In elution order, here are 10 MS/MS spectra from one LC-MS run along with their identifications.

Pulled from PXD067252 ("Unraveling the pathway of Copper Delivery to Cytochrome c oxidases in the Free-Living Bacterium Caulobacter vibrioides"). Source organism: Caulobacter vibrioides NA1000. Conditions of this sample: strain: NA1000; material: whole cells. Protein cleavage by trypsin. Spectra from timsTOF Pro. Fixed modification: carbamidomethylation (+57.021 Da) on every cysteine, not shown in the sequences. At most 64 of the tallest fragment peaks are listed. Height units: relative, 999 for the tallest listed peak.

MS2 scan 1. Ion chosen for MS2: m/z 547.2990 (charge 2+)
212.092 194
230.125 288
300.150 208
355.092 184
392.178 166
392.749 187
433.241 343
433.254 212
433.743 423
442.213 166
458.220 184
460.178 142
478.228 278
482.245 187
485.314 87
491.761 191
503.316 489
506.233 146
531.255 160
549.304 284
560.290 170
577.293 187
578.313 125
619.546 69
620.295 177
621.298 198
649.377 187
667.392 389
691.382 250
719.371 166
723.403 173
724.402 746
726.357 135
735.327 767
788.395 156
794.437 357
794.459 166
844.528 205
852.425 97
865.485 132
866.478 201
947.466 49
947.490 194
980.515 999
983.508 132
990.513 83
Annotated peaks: 980.52 y9 | 503.32 y4 | 794.44 y7 | 433.24 y8++ | 478.23 internal-GYKE | 300.15 b3 | 947.49 b9 | 482.25 y9-NH3++ | 723.40 y6 | 719.37 b7 | 865.49 y8 | 485.31 y4-H2O
Candidate sequences:
#1 LDAAGYKEVK - 99%
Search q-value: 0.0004 | Residues the ladder does not order: G5-Y6, E8-V9

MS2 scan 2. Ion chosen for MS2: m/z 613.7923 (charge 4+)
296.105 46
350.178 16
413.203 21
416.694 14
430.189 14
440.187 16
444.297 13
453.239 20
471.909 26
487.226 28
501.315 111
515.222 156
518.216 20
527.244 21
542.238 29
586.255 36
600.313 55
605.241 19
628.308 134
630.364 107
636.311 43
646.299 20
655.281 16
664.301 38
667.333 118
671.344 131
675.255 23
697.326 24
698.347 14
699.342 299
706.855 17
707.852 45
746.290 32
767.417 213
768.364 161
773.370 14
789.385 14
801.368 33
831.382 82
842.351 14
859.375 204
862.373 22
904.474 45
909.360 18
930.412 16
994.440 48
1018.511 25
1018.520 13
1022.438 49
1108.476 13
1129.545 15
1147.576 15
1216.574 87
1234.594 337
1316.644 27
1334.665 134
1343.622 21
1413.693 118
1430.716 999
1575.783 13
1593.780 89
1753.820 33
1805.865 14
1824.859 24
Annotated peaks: 1430.72 y13 | 1234.59 y11 | 699.34 b7 | 767.42 y7 | 859.38 b8 | 515.22 b5 | 628.31 b6 | 671.34 a7 | 667.33 y12++ | 1413.69 y13-NH3 | 501.32 y5 | 630.36 y6 | 1593.78 y14 | 1216.57 y11-H2O | 831.38 a8 | 600.31 a6 | 1022.44 b9 | 994.44 a9 | 904.47 y8 | 1753.82 y15 | 487.23 a5 | 1316.64 y12-NH3 | 1824.86 y16 | 413.20 internal-PVSE | 527.24 internal-PVSEN | 706.86 y13-H2O++ | 350.18 b7++ | 1129.55 y10-H2O | 1147.58 y10 | 842.35 b8-NH3 | 430.19 b8++ | 1575.78 y14-H2O | 1018.52 y9 | 444.30 y4
Candidate sequences:
#1 GRDGEIACYPVSENHHEGGVLR - 98%
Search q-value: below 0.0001 | Residues the ladder does not order: G1-E5, G19-R22

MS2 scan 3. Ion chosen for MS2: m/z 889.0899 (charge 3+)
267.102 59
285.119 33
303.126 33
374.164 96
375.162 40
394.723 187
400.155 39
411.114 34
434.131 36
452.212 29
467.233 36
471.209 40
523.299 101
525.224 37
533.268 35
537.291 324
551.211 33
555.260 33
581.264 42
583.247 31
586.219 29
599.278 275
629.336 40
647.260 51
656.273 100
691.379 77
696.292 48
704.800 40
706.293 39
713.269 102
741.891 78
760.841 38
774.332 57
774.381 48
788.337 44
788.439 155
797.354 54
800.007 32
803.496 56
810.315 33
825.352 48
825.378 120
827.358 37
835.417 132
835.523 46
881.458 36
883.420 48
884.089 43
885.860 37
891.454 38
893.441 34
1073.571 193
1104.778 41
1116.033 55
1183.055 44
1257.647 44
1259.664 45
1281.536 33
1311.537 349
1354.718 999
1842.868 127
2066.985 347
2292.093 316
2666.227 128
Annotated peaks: 1354.72 y14 | 1311.54 b13 | 2066.99 y21 | 537.29 y11++ | 2292.09 y23 | 599.28 b6 | 1073.57 y11 | 394.72 y8++ | 788.44 y8 | 825.38 b8 | 523.30 y5 | 374.16 b4 | 741.89 y15++ | 691.38 y7 | 883.42 p-NH3+++ | 1257.65 y13 | 581.26 b6-H2O | 629.34 y13++ | 303.13 b3 | 285.12 b3-H2O | 452.21 internal-PQPE
Candidate sequences:
#1 TNSAPQPEGDADQPPSPSTPPAGPPPR - 90%
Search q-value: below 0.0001 | Residues the ladder does not order: T1-S3, P5-Q6, P7-E8, G9-D12, P15-S16, P17-T19, P21-A22, G23-R27

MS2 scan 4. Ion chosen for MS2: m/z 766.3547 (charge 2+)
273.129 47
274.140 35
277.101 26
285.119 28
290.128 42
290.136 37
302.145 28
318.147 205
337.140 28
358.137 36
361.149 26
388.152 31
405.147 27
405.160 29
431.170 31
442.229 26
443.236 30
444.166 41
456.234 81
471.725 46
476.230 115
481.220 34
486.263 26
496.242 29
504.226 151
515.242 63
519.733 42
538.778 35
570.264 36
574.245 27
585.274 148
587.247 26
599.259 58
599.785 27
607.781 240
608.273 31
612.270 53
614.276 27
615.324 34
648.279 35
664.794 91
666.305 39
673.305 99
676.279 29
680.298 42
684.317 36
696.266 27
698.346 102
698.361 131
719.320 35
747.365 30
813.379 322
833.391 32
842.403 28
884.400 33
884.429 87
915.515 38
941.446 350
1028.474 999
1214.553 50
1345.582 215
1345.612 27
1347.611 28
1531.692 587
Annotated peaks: 1028.47 y10 | 1531.69 p | 941.45 y9 | 813.38 y7 | 607.78 y11++ | 1345.58 y12 | 318.15 b3 | 504.23 b4 | 585.27 y5 | 698.36 y6 | 476.23 a4 | 673.31 y12++ | 664.79 y12-NH3++ | 884.43 y8 | 456.23 y4 | 599.26 y11-NH3++ | 1214.55 y11 | 648.28 b6 | 719.32 b7 | 405.16 internal-MWS
Candidate sequences:
#1 SVMWSGADLEGHSR - 99%
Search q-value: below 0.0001 | Residues the ladder does not order: S1-V2, G11-R14

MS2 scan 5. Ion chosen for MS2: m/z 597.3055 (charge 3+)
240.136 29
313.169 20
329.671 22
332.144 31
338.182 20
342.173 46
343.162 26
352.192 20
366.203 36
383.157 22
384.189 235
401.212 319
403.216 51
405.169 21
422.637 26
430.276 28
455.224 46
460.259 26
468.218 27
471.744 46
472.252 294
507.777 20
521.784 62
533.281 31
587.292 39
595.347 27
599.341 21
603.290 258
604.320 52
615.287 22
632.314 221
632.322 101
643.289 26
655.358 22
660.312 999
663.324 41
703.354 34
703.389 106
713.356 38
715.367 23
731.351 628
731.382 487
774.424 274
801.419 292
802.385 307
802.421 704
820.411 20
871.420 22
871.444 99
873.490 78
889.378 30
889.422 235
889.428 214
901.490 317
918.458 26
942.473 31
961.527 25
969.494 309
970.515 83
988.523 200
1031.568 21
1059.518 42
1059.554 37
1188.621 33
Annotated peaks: 660.31 y6 | 802.42 b7 | 731.35 y7 | 731.38 b6 | 401.21 y3 | 901.49 b8 | 802.39 y8 | 472.25 y4 | 774.42 a7 | 603.29 y5 | 889.42 y9 | 384.19 y3-NH3 | 632.31 b5 | 988.52 b9 | 703.39 a6 | 970.52 b9-H2O | 873.49 a8 | 604.32 a5 | 455.22 y4-NH3 | 1059.52 y11 | 1059.55 b10 | 468.22 b4-NH3 | 643.29 y6-NH3 | 615.29 b5-NH3 | 871.42 y9-H2O | 1031.57 a10
Candidate sequences:
#1 ARQEFVAVSAAGMAPER - 99%
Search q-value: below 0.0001 | Residues the ladder does not order: A1-F5, P15-R17

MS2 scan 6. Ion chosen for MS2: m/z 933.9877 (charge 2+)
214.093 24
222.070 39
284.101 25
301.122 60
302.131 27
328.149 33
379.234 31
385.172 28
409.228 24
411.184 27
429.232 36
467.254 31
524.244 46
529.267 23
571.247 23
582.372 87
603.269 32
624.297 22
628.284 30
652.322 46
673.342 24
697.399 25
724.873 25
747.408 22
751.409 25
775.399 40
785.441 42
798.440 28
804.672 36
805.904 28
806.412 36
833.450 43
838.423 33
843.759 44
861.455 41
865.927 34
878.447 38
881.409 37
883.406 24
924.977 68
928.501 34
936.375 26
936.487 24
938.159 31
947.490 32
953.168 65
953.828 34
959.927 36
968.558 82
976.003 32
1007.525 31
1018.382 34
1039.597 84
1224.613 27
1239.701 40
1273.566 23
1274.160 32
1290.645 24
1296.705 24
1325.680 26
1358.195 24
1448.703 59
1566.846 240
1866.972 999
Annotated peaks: 1866.97 p | 1566.85 y15 | 582.37 y5 | 1039.60 y10 | 968.56 y9 | 924.98 p-H2O++ | 1239.70 y12 | 881.41 b8-H2O | 429.23 internal-VTDL | 328.15 internal-PTE | 628.28 b5 | 798.44 y7 | 284.10 b2-NH3 | 697.40 y6
Candidate sequences:
#1 WNPTETVAAVTDLHGKK - 90%
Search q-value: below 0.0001 | Residues the ladder does not order: W1-N2, P3-E5, T6-V7, A9-V10, L13-K17

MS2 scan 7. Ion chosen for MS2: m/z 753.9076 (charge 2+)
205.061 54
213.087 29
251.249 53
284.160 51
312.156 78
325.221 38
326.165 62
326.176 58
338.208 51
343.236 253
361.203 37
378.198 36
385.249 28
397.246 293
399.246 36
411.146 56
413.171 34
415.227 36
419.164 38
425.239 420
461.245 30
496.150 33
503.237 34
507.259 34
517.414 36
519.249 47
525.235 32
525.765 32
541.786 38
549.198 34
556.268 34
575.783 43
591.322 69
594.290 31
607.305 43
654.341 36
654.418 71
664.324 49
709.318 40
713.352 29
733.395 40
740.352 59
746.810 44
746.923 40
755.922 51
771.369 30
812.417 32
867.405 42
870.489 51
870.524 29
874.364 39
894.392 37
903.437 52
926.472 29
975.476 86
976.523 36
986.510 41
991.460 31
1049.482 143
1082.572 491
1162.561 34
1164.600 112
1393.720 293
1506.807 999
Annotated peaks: 1506.81 p | 1082.57 y10 | 425.24 b4 | 397.25 a4 | 1393.72 y13 | 343.24 y3 | 1164.60 b11 | 312.16 internal-PDV | 654.42 y6 | 591.32 y11++ | 326.18 b3 | 870.49 y8 | 541.79 y10++ | 325.22 y3-H2O
Candidate sequences:
#1 IPDVPDDTPTIPVK - 90%
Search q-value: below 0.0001 | Residues the ladder does not order: P2-D3, P5-D6, D7-T8, P9-I11, P12-K14

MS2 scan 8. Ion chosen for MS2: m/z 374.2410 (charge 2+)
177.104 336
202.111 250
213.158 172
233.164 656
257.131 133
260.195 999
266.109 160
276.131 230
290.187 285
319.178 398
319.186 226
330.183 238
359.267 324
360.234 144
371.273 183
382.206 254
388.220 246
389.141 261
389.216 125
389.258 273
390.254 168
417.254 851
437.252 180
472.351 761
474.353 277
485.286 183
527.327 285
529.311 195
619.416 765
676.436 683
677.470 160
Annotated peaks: 260.20 y2 | 619.42 y5 | 472.35 y4 | 676.44 y6 | 359.27 y3 | 276.13 b3 | 389.22 b4
Candidate sequences:
#1 AGFLVLK - 99%
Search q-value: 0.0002 | Residues the ladder does not order: L6-K7

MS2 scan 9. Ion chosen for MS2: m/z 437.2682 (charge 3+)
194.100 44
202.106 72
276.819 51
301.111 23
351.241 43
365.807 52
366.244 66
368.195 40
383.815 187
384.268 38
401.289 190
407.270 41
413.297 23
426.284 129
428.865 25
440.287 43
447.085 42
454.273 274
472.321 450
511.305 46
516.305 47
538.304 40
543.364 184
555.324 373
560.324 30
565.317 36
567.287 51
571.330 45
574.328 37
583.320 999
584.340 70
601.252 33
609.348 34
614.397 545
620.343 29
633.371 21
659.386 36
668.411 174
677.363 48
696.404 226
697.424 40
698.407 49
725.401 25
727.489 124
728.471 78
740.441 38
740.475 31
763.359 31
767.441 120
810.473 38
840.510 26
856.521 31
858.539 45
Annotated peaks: 583.32 b5 | 614.40 y6 | 472.32 y4 | 555.32 a5 | 454.27 b4 | 696.40 b6 | 401.29 y3 | 543.36 y5 | 668.41 a6 | 426.28 a4 | 727.49 y7 | 767.44 b7 | 384.27 y3-NH3 | 565.32 b5-H2O | 856.52 y8
Candidate sequences:
#1 RTPVEIAAALIR - 99%
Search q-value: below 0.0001 | Residues the ladder does not order: R1-V4, L10-R12

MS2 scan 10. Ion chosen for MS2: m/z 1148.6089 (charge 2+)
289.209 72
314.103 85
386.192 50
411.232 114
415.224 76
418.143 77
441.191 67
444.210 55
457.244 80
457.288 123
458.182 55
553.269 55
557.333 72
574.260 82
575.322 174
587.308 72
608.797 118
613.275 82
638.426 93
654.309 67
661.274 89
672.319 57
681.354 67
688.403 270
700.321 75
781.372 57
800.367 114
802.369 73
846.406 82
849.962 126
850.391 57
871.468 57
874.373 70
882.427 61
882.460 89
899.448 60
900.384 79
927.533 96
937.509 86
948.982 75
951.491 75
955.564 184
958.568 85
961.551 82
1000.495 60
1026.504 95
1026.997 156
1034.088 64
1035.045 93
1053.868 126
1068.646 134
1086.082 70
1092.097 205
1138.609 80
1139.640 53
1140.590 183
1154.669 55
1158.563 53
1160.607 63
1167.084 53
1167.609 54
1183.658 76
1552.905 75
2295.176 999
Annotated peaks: 688.40 y6 | 955.56 y9 | 575.32 y5 | 1068.65 y10 | 800.37 b8 | 457.24 y4-NH3 | 1183.66 y11 | 882.43 b9-NH3 | 899.45 b9 | 458.18 b5 | 553.27 b6-H2O
Candidate sequences:
#1 EVDGGLQTVDVDLPAVITADLR - 85%
#2 EVDGGLTQVDVDLPAVITADLR - 5%
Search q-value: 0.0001 | Residues the ladder does not order: E1-G5, L6-T8, D10-V11, P14-V16, T18-R22